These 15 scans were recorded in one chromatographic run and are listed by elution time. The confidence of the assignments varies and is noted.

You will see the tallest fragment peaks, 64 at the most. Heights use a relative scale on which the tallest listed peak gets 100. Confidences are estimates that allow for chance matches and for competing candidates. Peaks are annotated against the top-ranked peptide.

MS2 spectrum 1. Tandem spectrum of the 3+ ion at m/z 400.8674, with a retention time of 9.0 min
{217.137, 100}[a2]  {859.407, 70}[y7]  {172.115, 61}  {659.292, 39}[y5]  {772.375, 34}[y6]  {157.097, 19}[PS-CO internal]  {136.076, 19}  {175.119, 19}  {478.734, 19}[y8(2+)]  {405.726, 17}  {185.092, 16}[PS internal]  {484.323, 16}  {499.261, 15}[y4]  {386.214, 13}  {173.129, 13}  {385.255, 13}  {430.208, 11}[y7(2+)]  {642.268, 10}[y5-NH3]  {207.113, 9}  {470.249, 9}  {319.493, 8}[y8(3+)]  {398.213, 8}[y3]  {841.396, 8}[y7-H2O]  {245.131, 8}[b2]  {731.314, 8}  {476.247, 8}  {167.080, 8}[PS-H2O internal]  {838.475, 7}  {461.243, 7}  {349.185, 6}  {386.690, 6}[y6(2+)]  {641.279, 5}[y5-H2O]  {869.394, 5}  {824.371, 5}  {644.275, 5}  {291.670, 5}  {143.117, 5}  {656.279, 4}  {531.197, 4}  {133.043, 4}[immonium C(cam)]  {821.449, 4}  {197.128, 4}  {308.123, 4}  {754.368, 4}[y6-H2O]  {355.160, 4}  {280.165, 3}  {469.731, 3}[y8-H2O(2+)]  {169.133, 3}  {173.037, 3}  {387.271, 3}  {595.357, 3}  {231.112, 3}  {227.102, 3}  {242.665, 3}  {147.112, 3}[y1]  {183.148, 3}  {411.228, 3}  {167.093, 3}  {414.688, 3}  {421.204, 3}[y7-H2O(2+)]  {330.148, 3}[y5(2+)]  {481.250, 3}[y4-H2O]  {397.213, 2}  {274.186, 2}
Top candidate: MIPSLC[Carbamidomethyl]TH[Carbamidomethyl]GK (likely)

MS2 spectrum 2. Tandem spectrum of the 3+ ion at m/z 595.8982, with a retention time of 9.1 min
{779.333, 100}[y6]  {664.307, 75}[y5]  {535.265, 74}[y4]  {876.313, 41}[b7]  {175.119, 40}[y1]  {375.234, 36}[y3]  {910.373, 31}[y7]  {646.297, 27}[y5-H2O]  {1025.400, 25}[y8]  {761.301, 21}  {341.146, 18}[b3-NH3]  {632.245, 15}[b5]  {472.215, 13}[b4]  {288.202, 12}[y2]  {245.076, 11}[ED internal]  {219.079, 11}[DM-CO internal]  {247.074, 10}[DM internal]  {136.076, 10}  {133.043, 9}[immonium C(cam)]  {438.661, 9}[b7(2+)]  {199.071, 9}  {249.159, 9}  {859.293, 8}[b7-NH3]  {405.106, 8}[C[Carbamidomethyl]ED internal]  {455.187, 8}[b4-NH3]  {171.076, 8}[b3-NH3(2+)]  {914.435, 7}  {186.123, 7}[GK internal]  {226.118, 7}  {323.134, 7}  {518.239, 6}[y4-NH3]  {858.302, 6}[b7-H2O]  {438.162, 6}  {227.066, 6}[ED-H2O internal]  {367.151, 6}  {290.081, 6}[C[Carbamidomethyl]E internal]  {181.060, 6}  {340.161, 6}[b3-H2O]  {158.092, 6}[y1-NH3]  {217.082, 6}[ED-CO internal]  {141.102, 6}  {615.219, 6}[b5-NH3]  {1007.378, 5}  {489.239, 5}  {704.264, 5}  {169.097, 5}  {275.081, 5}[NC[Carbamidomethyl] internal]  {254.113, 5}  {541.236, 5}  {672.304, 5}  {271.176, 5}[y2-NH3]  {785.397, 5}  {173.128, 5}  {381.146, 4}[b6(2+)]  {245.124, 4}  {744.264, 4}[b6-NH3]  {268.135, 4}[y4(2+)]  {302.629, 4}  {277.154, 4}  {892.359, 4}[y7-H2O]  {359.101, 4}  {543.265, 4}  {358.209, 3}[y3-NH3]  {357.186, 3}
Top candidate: [Carbamidomethyl]-DGKNC[Carbamidomethyl]EDMDEC[Carbamidomethyl]SIR (likely)

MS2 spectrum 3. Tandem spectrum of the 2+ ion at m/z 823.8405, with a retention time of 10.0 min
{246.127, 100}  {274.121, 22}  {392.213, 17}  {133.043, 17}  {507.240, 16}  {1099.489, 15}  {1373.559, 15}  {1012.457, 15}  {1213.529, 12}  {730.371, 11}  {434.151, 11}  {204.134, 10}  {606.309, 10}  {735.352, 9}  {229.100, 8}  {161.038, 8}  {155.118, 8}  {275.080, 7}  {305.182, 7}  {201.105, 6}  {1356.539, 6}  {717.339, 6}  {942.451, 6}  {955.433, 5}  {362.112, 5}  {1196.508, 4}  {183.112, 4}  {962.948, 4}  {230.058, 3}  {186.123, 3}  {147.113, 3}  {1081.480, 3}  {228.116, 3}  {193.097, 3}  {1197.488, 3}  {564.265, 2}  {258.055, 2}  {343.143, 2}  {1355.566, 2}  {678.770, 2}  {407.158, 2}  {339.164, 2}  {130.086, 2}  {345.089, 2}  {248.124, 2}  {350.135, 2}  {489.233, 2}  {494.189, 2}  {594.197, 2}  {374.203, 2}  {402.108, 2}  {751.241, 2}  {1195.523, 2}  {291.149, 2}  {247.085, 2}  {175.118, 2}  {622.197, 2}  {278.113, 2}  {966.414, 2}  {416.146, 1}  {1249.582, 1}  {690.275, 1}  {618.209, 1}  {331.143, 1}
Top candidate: unidentified

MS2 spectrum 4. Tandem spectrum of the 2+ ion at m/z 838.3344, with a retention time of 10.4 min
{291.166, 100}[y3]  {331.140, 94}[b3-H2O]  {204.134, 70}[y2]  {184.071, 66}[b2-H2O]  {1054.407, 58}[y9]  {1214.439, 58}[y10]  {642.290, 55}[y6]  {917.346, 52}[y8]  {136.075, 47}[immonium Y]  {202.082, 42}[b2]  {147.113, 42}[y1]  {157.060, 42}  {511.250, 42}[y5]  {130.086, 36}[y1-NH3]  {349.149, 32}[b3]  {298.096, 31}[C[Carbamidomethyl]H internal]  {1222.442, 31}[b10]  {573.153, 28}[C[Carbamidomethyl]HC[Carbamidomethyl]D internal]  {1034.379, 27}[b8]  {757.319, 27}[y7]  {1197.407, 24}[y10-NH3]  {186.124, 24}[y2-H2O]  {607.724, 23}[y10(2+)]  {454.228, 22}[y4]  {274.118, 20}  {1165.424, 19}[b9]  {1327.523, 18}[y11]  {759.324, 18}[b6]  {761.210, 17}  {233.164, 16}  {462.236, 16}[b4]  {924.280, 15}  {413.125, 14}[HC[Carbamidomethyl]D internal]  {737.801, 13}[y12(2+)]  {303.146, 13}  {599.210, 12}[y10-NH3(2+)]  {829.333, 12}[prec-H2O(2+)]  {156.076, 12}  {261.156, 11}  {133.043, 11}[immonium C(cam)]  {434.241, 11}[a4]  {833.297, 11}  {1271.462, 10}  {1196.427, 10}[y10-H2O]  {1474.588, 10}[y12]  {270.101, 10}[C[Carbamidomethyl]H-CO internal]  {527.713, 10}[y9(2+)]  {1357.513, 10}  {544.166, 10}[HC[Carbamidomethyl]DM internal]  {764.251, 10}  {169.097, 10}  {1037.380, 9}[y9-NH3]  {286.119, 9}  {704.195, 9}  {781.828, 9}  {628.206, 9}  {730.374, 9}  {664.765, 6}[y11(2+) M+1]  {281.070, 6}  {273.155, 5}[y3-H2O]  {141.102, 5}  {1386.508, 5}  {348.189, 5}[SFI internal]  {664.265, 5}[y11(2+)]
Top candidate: [Carbamidomethyl]-GSFIC[Carbamidomethyl]HC[Carbamidomethyl]DMGYSGK (likely)

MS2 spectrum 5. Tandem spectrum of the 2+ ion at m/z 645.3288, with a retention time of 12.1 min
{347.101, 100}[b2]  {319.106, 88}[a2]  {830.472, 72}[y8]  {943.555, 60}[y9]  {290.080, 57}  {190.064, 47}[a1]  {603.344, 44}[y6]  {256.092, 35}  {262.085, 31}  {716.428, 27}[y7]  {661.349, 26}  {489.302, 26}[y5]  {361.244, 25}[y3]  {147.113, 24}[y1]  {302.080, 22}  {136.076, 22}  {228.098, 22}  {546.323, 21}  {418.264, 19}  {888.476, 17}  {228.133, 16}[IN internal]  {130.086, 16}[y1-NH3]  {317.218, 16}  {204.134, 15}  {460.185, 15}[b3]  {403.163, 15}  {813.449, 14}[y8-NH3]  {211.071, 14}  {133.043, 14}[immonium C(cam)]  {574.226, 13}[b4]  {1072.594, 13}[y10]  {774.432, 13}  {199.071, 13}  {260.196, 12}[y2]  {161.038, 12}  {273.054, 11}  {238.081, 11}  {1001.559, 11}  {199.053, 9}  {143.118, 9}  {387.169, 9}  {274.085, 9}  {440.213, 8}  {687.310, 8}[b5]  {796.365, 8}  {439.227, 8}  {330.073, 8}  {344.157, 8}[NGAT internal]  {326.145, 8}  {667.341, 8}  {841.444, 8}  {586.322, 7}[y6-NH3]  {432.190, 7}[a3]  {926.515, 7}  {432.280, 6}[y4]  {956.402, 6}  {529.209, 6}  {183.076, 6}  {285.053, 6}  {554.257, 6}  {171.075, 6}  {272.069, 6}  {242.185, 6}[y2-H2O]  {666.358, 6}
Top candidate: [Carbamidomethyl]-C[Carbamidomethyl]EININGATLK (likely)

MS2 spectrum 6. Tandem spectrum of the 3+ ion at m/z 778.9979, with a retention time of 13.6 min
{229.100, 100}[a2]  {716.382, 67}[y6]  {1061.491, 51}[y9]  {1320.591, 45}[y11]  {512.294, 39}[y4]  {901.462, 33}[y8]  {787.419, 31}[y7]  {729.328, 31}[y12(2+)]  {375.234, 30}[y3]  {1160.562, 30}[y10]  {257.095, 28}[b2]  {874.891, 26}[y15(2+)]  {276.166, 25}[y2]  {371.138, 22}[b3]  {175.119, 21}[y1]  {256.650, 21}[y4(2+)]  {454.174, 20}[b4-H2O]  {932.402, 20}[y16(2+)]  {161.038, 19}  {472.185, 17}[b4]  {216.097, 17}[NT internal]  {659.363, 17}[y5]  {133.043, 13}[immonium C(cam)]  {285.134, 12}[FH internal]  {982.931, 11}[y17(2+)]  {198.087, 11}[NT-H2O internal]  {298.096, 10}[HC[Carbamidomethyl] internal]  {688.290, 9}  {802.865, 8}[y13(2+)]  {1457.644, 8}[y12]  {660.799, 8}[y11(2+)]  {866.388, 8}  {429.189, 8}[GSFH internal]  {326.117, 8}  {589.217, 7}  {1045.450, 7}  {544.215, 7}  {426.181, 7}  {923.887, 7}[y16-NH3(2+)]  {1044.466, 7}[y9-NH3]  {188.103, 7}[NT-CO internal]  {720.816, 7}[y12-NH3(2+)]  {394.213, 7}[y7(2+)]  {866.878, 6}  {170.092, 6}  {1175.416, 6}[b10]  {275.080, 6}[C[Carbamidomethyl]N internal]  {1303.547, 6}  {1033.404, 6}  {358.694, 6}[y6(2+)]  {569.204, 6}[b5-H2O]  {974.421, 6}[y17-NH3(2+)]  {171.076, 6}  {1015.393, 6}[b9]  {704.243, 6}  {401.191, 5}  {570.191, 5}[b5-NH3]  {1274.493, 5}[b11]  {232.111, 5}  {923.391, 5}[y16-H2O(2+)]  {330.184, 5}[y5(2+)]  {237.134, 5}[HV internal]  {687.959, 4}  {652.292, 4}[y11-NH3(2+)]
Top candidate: C[Pyro-carbamidomethyl]INTDGSFHC[Carbamidomethyl]VC[Carbamidomethyl]NAGFHVTR (likely)

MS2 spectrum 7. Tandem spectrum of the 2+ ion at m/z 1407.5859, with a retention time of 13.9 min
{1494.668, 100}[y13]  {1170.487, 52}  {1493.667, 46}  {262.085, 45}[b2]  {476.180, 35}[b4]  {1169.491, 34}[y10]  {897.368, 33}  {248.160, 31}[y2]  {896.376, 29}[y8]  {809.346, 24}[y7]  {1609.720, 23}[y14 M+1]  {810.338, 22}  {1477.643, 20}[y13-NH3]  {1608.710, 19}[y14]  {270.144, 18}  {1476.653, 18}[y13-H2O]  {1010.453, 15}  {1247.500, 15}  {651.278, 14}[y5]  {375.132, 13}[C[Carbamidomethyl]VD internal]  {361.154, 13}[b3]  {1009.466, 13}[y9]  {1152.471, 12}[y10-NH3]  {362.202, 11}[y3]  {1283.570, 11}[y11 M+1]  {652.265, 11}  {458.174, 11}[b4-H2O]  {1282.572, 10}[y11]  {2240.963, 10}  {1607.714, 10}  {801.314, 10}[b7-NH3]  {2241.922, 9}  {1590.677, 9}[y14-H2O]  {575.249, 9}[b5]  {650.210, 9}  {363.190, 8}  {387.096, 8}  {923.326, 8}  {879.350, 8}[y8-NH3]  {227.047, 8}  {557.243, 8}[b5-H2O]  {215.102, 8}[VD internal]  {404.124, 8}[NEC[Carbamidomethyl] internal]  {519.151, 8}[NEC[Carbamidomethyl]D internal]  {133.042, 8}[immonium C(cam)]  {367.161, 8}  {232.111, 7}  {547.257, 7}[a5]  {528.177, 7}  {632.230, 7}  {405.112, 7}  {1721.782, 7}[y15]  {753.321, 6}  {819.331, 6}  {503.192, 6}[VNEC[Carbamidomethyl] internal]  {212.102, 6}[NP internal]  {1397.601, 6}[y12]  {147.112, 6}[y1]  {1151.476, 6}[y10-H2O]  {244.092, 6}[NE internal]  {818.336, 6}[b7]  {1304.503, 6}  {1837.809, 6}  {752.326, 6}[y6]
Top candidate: TC[Carbamidomethyl]VDVNEC[Carbamidomethyl]DLNPN[Deamidated]IC[Carbamidomethyl]LSGTC[Carbamidomethyl]ENTK (likely) or TC[Carbamidomethyl]VDVNEC[Carbamidomethyl]DLN[Deamidated]PNIC[Carbamidomethyl]LSGTC[Carbamidomethyl]ENTK (unlikely)

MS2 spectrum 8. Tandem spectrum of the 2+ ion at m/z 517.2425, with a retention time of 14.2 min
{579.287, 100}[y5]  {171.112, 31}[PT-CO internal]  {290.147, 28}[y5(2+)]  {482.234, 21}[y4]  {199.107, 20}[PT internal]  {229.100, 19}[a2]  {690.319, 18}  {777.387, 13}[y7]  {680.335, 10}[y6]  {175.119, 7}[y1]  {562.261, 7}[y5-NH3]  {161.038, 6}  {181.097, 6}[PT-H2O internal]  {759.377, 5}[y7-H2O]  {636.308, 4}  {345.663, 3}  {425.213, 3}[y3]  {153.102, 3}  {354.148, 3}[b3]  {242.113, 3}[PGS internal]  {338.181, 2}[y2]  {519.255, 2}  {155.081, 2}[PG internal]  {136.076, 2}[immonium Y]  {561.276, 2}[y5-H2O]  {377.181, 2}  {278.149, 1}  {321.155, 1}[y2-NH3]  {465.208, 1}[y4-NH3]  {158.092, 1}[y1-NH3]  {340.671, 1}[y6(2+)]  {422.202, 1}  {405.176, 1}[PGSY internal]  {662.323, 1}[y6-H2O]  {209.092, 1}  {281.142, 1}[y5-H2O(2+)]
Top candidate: C[Pyro-carbamidomethyl]IPTPGSYR (likely)

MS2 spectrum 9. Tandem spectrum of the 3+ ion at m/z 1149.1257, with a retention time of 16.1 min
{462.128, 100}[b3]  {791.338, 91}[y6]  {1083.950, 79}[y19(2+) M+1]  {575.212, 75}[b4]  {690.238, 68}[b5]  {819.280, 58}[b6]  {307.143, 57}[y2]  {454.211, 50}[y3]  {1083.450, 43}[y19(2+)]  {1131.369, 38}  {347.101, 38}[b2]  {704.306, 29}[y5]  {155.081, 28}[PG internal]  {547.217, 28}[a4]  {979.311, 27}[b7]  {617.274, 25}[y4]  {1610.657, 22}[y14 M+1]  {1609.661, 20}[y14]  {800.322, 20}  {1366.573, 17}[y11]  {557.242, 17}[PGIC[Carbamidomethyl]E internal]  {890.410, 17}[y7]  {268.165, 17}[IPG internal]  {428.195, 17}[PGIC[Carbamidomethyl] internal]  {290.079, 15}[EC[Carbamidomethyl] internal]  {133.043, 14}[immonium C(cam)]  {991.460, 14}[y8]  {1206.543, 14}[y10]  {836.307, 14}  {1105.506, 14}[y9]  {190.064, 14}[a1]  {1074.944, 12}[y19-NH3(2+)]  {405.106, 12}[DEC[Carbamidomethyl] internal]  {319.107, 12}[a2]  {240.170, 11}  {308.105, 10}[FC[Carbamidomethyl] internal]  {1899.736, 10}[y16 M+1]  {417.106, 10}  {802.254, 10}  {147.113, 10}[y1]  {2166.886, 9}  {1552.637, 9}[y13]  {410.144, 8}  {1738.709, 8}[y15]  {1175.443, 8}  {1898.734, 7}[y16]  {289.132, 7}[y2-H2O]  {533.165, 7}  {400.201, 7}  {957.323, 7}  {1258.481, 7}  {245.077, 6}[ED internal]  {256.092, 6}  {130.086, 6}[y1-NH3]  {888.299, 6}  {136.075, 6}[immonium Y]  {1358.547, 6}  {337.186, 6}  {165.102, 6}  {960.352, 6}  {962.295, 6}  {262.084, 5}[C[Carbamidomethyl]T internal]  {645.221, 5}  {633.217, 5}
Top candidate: [Carbamidomethyl]-C[Carbamidomethyl]EDIDEC[Carbamidomethyl]STIPGIC[Carbamidomethyl]EGGEC[Carbamidomethyl]TNTVSSYFC[Carbamidomethyl]K (likely)

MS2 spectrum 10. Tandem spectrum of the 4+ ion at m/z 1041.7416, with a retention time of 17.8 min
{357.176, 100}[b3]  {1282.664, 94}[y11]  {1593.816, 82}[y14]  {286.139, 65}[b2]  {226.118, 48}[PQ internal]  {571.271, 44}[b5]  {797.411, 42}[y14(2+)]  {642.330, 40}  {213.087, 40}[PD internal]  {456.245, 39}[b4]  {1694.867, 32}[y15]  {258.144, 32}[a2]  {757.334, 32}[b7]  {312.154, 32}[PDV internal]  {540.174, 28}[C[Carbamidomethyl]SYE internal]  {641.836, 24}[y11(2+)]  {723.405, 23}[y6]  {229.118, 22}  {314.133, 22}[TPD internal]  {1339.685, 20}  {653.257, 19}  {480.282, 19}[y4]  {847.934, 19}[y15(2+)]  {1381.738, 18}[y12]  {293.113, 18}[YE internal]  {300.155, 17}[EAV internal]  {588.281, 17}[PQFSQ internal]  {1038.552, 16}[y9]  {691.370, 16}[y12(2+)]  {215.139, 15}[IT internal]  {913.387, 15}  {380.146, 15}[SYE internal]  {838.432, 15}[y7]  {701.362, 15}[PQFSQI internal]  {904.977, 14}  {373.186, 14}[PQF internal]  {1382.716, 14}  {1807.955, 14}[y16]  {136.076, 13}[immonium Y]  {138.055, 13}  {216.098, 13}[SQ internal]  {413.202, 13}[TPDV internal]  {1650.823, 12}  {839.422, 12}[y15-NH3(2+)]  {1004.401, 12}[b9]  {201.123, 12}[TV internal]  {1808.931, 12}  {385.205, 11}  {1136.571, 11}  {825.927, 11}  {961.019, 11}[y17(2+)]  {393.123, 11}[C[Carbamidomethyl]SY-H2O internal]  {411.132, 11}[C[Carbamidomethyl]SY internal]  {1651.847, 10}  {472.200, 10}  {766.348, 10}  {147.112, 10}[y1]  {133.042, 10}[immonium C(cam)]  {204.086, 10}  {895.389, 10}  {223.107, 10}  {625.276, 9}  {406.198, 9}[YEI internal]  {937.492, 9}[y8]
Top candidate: [Carbamidomethyl]-VEAVDADC[Carbamidomethyl]SPQFSQIC[Carbamidomethyl]SYEIITPDVPFTVDKDGYIK (likely)

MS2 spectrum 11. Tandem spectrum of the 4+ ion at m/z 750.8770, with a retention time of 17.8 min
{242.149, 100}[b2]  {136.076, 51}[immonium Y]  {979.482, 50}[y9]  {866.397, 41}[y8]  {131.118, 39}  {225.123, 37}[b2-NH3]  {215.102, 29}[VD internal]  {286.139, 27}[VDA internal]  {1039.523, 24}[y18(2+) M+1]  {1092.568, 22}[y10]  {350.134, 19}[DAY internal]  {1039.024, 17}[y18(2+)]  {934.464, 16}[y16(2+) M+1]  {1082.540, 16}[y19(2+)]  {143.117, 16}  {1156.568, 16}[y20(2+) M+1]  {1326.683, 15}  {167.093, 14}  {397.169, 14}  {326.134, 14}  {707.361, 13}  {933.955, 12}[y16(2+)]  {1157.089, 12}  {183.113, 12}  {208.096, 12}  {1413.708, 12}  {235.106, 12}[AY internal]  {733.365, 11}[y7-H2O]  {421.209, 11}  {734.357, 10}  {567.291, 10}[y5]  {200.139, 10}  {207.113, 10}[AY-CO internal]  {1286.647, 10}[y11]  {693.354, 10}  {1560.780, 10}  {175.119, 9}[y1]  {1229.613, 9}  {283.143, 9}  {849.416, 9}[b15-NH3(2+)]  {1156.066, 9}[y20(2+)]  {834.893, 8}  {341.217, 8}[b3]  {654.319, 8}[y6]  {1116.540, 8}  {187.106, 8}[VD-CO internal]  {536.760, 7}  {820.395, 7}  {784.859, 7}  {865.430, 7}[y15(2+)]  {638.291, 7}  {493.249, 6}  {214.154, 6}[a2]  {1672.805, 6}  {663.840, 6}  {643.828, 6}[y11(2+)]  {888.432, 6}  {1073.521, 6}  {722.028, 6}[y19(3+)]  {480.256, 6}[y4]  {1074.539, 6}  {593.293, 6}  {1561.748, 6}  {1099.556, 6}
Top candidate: IQVDAYFSPIHSQLDH[Carbamidomethyl]LLDPSSFTGR (likely)

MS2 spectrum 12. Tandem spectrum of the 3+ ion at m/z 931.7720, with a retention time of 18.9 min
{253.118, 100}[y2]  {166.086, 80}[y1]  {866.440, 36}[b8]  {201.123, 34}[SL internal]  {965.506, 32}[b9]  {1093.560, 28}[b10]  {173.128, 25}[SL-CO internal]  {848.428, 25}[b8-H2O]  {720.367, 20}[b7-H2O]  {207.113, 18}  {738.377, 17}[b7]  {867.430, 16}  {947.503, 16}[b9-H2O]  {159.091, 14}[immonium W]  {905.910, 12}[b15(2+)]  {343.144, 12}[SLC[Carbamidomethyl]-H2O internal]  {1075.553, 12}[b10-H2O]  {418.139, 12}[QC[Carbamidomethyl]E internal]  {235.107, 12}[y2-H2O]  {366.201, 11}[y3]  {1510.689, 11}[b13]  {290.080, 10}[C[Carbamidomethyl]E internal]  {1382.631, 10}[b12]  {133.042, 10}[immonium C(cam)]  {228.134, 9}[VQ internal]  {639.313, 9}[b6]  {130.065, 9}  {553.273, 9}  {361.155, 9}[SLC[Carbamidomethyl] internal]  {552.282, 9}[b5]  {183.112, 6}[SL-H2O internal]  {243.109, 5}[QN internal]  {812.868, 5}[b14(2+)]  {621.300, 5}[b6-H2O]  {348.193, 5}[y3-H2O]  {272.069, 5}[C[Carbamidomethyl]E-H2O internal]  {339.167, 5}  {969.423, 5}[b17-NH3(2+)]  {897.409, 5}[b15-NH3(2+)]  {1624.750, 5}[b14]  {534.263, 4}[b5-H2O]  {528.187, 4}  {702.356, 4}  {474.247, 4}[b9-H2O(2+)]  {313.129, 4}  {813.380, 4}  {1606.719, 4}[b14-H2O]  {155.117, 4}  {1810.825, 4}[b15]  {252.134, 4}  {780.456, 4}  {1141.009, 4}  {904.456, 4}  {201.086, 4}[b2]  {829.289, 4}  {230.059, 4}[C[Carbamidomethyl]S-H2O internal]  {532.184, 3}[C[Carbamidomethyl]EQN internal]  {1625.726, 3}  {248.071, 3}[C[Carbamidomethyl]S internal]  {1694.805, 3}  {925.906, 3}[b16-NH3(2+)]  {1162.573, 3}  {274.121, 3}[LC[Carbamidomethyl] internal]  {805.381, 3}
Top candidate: EAITHSVQVQC[Carbamidomethyl]EQNWGSLC[Carbamidomethyl]SILSF (confident)
Formula: C120H185N33O40S2
Cleavages seen: 14 of 23

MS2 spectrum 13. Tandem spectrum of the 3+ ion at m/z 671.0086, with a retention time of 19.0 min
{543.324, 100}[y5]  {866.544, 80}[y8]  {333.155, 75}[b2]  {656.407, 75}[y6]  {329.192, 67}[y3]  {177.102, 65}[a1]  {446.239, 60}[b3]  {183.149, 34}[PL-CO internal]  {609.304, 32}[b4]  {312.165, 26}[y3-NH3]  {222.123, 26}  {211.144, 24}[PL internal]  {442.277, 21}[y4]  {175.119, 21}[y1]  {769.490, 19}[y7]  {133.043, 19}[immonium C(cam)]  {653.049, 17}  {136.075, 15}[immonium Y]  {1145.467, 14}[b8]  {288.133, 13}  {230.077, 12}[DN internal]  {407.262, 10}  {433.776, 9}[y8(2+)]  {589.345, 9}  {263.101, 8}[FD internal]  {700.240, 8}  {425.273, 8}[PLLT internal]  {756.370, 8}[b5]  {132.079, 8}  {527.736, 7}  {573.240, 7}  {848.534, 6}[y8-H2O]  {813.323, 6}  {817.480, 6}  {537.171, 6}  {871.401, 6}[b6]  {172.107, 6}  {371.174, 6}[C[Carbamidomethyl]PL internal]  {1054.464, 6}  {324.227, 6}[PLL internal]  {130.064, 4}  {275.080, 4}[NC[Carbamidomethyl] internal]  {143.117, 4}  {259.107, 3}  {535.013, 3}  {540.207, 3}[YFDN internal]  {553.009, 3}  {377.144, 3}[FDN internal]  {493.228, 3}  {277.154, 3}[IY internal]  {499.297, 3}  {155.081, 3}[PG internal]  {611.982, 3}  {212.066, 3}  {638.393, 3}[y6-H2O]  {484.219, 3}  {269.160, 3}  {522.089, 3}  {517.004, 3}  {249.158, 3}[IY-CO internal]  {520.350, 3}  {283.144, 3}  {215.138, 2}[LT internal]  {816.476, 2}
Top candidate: [Carbamidomethyl]-FQIYFDNC[Carbamidomethyl]PLLTIPGR (likely)

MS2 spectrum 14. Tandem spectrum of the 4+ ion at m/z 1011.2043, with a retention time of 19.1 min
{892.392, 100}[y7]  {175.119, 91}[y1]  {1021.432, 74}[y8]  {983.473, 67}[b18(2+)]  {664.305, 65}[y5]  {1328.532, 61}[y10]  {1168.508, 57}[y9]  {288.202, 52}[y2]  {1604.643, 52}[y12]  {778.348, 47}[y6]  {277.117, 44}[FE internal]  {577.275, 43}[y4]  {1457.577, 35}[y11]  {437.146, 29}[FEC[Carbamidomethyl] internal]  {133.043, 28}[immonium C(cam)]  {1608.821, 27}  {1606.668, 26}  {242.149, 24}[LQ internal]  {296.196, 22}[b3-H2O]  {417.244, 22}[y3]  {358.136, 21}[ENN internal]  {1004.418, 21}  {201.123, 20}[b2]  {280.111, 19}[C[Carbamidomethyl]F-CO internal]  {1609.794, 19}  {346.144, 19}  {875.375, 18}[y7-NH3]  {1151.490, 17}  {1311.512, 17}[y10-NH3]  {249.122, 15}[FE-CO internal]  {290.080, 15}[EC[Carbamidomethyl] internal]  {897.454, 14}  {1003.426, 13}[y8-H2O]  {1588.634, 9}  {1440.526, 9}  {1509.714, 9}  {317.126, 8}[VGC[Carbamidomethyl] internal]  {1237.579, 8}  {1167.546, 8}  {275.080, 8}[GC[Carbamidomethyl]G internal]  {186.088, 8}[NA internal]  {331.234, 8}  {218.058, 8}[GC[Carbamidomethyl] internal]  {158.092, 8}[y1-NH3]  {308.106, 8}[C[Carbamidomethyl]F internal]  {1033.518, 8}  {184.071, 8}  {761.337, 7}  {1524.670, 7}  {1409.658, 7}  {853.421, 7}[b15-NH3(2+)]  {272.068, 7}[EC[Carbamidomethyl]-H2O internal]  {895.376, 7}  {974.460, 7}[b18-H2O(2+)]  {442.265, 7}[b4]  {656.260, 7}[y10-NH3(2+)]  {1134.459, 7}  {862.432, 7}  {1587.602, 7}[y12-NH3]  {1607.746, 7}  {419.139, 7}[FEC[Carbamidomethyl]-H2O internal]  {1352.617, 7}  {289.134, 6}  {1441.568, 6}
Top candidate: LSLQN[Deamidated]TAEIQHC[Carbamidomethyl]LVNAGDVGC[Carbamidomethyl]GVFEC[Carbamidomethyl]FENNSC[Carbamidomethyl]EIR (possible) or LSLQNTAEIQHC[Carbamidomethyl]LVNAGDVGC[Carbamidomethyl]GVFEC[Carbamidomethyl]FENNSC[Carbamidomethyl]EIR picked at isotope +1 (unlikely) or LSLQNTAEIQHC[Carbamidomethyl]LVN[Deamidated]AGDVGC[Carbamidomethyl]GVFEC[Carbamidomethyl]FENNSC[Carbamidomethyl]EIR (unlikely) or LSLQNTAEIQ[Deamidated]HC[Carbamidomethyl]LVNAGDVGC[Carbamidomethyl]GVFEC[Carbamidomethyl]FENNSC[Carbamidomethyl]EIR (unlikely)

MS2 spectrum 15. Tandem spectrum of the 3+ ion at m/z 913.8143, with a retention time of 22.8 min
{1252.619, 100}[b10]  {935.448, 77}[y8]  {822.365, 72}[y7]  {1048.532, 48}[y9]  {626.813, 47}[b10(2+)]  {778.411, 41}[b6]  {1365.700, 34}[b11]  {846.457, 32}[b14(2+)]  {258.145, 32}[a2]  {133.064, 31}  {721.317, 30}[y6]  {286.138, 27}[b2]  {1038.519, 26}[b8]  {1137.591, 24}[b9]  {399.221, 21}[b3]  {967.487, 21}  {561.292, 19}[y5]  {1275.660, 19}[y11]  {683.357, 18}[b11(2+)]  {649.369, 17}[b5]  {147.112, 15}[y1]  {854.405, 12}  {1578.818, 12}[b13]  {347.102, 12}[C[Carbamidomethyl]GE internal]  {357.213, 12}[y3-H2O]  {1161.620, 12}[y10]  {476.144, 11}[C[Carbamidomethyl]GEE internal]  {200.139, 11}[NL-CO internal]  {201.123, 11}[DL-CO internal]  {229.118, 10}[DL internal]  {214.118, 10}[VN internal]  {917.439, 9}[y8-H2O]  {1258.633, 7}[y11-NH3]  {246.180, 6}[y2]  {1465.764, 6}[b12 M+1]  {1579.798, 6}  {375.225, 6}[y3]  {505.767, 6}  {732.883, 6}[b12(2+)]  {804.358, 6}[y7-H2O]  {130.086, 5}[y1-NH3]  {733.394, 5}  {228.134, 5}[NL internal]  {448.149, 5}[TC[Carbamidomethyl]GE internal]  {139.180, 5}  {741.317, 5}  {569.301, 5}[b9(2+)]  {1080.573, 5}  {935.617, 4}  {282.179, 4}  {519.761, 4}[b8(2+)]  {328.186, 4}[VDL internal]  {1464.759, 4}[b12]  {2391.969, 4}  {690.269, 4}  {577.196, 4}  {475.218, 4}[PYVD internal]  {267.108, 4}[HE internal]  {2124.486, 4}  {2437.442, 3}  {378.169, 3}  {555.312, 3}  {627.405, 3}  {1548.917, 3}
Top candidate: [Carbamidomethyl]-DLLLHEPYVDLVNLLLTC[Carbamidomethyl]GEEVK (unlikely) or D[Carbamidomethyl]LLLHEPYVDLVNLLLTC[Carbamidomethyl]GEEVK (unlikely)

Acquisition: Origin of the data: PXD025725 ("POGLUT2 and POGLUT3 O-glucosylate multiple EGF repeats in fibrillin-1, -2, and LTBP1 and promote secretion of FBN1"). Source organism: Homo sapiens. The study maps O-glucosylation of EGF repeats on fibrillin-1, fibrillin-2 and LTBP1 by the O-glucosyltransferases POGLUT2 and POGLUT3. Endogenous FBN1 immunoprecipitated from primary dermal fibroblast medium and recombinant protein fragments expressed in wild-type or POGLUT2/3 double-knockout HEK293T cells were digested and analysed by LC-MS/MS to find and quantify modified peptides. Sample details: strain: HEK293T; material: recombinant protein purified from conditioned medium; genotype: wild type; protein: FBN1 N-terminal fragment. The protease here was trypsin. Fragmentation was carried out by HCD, with Q Exactive as the instrument.